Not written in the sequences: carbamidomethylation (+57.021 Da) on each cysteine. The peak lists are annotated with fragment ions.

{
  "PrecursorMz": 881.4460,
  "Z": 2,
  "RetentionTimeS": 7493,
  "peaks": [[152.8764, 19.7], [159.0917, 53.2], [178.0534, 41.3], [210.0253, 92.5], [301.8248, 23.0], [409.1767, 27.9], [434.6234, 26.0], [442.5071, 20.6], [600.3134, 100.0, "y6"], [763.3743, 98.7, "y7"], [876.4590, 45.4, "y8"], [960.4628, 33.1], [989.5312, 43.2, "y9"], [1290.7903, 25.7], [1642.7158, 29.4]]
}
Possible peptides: {"MGAEGDVLLLYPPSSGR": 0.90}
Precursor error: +0.4 ppm; Backbone bonds with an ion: 4 of 16; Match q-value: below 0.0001; Protein's organism: Leishmania tarentolae; Precursor neutral mass: 1760.877 Da

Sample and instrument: The study covers Leishmania tarentolae and Trypanosoma cruzi cruzi. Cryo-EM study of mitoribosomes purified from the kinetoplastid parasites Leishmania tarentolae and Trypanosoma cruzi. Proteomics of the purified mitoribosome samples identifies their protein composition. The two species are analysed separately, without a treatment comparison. Peptides were generated by digestion with trypsin. The instrument in this experiment was Q Exactive; ions were fragmented by HCD.